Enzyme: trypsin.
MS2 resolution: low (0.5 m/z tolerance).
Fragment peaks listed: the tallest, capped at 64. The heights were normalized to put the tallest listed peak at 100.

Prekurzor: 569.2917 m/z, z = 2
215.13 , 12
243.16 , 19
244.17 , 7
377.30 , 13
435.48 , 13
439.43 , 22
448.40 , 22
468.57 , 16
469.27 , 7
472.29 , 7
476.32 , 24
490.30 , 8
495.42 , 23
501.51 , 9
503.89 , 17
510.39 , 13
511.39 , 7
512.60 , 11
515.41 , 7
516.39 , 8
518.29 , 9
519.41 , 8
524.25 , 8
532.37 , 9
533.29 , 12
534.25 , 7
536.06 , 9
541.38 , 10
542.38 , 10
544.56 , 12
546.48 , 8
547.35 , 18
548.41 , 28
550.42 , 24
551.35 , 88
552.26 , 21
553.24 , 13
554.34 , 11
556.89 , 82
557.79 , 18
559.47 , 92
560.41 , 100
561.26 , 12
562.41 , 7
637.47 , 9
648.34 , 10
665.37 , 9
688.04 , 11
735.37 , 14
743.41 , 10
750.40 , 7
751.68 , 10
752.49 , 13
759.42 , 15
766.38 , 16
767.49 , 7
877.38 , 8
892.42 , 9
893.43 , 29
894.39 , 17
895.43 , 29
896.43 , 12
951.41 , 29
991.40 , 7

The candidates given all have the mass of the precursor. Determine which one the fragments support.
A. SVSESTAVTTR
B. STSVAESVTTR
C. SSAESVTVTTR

A
Totals of matched b and y ions: 7 for A, 2 for B and 4 for C.

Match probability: 0.95
Identified fragments:
y3	377.30
y4	476.32
y5	547.35
y6	648.34
y7	735.37
y9	951.41
b5	490.30
b5-H2O	472.29
b8-H2O	743.41
parent-H2O^2	560.41